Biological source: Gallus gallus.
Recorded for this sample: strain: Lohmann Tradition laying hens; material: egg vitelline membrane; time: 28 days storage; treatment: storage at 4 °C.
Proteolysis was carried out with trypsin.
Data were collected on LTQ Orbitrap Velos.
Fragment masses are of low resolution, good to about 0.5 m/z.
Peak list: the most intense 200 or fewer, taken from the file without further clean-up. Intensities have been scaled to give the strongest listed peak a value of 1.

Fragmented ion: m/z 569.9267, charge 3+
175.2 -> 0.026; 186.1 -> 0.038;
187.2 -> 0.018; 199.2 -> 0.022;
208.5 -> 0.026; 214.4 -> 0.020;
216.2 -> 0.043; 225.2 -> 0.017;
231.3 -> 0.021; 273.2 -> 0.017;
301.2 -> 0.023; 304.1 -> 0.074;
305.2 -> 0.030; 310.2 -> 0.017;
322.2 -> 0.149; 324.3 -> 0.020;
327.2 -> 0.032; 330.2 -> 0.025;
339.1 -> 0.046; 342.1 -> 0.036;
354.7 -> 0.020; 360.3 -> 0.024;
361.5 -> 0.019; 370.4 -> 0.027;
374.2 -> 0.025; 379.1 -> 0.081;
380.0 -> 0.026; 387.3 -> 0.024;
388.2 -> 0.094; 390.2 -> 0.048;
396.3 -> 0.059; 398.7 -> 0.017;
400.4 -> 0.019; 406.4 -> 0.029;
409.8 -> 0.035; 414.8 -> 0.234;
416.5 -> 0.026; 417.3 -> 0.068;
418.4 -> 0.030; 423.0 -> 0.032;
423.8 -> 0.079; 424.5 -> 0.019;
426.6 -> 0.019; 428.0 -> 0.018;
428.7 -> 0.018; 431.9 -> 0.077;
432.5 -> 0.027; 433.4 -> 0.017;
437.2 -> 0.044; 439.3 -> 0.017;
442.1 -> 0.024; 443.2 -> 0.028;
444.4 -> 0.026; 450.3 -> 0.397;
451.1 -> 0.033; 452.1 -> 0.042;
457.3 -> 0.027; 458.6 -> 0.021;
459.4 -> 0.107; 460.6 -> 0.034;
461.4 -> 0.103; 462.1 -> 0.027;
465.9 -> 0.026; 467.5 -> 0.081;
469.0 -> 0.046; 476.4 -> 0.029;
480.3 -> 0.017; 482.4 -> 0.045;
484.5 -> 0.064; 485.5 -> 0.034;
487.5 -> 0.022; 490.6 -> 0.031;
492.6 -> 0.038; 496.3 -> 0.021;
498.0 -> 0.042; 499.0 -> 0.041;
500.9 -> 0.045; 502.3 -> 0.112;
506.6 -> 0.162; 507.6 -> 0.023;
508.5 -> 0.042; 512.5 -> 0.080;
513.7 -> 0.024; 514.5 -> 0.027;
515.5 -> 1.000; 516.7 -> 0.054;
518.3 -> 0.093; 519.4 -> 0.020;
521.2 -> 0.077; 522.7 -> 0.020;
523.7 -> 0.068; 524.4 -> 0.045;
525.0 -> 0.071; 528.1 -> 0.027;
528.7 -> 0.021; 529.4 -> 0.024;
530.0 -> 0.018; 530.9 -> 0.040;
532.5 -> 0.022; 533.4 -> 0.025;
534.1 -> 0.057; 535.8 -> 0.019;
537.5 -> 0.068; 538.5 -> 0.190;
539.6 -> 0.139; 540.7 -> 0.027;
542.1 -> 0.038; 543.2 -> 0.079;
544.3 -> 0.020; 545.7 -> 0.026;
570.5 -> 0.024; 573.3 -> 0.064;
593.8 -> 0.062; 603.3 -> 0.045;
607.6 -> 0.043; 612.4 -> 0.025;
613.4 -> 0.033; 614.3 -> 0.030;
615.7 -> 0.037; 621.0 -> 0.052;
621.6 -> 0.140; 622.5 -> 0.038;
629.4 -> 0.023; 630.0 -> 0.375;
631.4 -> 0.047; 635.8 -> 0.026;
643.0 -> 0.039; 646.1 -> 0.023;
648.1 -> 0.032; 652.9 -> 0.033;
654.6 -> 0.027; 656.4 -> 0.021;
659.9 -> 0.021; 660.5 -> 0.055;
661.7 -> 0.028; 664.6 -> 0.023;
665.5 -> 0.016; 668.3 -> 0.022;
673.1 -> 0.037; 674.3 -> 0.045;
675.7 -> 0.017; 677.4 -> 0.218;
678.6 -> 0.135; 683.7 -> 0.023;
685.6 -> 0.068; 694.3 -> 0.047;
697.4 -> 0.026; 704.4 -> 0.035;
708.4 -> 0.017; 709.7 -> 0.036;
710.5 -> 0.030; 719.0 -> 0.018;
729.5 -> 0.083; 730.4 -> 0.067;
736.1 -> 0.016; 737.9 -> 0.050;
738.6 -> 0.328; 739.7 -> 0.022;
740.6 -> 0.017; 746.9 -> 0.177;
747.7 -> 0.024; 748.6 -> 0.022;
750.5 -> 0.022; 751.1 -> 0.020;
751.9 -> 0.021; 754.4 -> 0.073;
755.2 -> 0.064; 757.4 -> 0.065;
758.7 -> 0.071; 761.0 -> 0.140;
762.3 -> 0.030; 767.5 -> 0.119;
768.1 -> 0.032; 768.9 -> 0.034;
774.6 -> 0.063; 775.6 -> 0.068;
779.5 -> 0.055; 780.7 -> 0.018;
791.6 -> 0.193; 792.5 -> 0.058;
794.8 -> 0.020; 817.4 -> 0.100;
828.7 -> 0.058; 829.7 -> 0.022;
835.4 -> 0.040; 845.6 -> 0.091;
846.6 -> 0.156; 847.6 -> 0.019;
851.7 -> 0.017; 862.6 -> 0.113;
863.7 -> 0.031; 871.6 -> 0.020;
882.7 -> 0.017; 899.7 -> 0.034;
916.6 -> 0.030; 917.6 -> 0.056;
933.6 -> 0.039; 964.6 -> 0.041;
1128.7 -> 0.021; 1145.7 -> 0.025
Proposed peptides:
#1 SQGGGDD[Carbamidomethyl]TAANNIQFR	likely
#2 SQGGGD[Carbamidomethyl]DTAANNIQFR	unlikely
Too few site-determining ions to place the modification firmly.
Protein match: Vitelline membrane outer layer protein 1 (VMO1, P41366)
Precursor neutral mass: 1706.758 Da
Ions assigned, assuming the first:
y1: 175.2
y2: 322.2
y3: 450.3
y5: 677.4
y6: 791.6
y7: 862.6
y8: 933.6
y8++: 467.5
y14++: 746.9
b2: 216.2
b4: 330.2
b5: 387.3
b6: 502.3
b7: 674.3
b8++: 388.2
b9: 846.6
b10++: 459.4
b13++: 630.0
b15++: 767.5
y7-NH3: 845.6
b9-H2O++: 414.8
y3 isotope: 451.1
y6 isotope: 792.5
b9 isotope: 847.6
y7 isotope: 863.7